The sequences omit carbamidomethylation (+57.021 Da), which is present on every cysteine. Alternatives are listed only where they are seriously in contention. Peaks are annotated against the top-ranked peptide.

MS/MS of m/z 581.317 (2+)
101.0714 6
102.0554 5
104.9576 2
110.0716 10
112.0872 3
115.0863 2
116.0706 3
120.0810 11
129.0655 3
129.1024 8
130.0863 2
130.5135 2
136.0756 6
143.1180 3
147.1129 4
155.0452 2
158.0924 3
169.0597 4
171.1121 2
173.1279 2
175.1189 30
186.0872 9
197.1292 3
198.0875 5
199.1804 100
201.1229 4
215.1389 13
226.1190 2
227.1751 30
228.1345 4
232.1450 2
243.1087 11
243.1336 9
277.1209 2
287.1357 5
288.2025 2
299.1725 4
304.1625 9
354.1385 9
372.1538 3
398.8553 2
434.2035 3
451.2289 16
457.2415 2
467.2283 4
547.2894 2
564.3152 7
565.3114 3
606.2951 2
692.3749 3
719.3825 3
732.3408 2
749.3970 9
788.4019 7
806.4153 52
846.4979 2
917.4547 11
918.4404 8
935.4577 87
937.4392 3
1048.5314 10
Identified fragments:
- 175.1189: y1+ +R
- 304.1625: y2+ +E
- 451.2289: y3+ +F
- 564.3152: y4+ +L
- 692.3749: y5+ +Q
- 749.3970: y6+ +G
- 806.4153: y7+ +G
- 935.4577: y8+ +E
- 1048.5314: y9+ +L
- 227.1751: b2+ +LL
- 158.0924: y1-NH3+
- 287.1357: y2-NH3+
- 434.2035: y3-NH3+
- 547.2894: y4-NH3+
- 788.4019: y7-H2O+
- 917.4547: y8-H2O+
- 918.4404: y8-NH3+
- 199.1804: a2+
- 186.0872: int(GQ)
- 215.1389: int(LE-CO)
- 243.1087: int(GGQ)
- 243.1336: int(LE)
- 299.1725: int(GQL)
- 372.1538: int(EGGQ)
- 101.0714: immonium Q
- 102.0554: immonium E
- 112.0872: immonium R-NH3
- 120.0810: immonium F
Sequences that fit: {"LLEGGQLFER": "99%"}
Molecular formula: C52H84N14O16
Calculated mass: 1160.6190 Da
Share of listed intensity explained: 81%
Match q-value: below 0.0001
From protein: Oxygen-dependent coproporphyrinogen-III oxidase (hemF, Q7WL80)
Location: 49-58
Protein's organism: Bordetella bronchiseptica
Order taken from the database: none

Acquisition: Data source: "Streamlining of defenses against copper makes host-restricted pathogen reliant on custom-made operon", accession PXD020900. The sample is from Bordetella bronchiseptica. Sample conditions: material: cells; medium: Stainer-Scholte medium. The proteins were cleaved with trypsin. MS/MS acquired on Q Exactive.